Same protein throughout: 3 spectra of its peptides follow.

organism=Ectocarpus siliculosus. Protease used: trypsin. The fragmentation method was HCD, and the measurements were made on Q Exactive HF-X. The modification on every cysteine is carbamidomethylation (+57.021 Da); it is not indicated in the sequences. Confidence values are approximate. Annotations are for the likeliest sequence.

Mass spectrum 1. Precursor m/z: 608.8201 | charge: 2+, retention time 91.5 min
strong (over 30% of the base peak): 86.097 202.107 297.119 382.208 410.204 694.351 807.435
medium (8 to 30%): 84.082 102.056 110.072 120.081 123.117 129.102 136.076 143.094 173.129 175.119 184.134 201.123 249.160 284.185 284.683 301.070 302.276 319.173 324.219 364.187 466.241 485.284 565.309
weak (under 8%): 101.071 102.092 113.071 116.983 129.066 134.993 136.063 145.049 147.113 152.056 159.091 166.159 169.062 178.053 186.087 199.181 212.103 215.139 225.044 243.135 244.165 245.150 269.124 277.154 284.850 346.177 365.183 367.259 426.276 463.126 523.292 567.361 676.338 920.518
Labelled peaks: 86.097 -> imm. L/I | 101.071 -> imm. Q | 102.056 -> imm. E | 120.081 -> imm. F | 169.062 -> b2 | 175.119 -> y1 | 186.087 -> internal-GQ | 215.139 -> internal-LE-CO | 243.135 -> internal-LE | 269.124 -> a3 | 297.119 -> b3 | 319.173 -> y3 | 382.208 -> a4 | 410.204 -> b4 | 466.241 -> y4 | 523.292 -> b5 | 565.309 -> y5 | 676.338 -> y6-H2O | 694.351 -> y6 | 807.435 -> y7 | 920.518 -> y8
Rank 1: [-17.0265]-QGQILEVFGSR (confidence 0.99)

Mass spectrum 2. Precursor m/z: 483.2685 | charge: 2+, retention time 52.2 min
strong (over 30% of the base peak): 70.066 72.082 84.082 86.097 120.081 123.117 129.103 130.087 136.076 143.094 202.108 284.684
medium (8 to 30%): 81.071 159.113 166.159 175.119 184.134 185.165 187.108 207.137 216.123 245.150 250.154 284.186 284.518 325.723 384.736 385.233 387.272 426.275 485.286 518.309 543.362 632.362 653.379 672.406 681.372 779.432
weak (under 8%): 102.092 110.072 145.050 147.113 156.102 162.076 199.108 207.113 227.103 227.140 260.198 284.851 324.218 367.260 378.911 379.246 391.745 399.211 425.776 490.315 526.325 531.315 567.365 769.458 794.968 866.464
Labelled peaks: 72.082 -> imm. V | 84.082 -> imm. K-NH3 | 86.097 -> imm. L/I | 120.081 -> imm. F | 129.103 -> y1-H2O | 130.087 -> y1-NH3 | 147.113 -> y1 | 159.113 -> a2 | 187.108 -> b2 | 260.198 -> y2 | 531.315 -> y5 | 632.362 -> y6 | 779.432 -> y7 | 866.464 -> y8
Rank 1: VSFTGDVLK (confidence 0.99)

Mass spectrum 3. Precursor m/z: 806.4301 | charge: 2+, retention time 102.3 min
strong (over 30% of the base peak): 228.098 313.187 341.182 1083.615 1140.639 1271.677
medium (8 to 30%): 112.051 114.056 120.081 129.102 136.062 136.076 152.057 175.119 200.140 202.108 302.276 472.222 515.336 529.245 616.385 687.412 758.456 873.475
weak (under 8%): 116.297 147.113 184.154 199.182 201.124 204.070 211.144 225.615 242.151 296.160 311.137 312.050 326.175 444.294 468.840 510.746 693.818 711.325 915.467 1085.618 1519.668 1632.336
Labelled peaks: 114.056 -> b1 | 175.119 -> y1 | 211.144 -> internal-PL | 228.098 -> b2 | 242.151 -> internal-AAV | 313.187 -> a3 | 341.182 -> b3 | 444.294 -> y4 | 472.222 -> b4 | 515.336 -> y5 | 529.245 -> b5 | 616.385 -> y6 | 687.412 -> y7 | 758.456 -> y8 | 873.475 -> y9 | 1083.615 -> y11 | 1140.639 -> y12 | 1271.677 -> y13
Rank 1: [+42.0106]-ANIMGPLDAATAAVVR (confidence 0.99)

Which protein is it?
Vacuolar proton pump subunit B (Esi_0111_0009, D8LCT6).

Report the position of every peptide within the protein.
ANIMGPLDAATAAVVR (2-17), QGQILEVFGSR (63-73), VSFTGDVLK (92-100).

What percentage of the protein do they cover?
Coverage: 36 of 497 residues, 7%.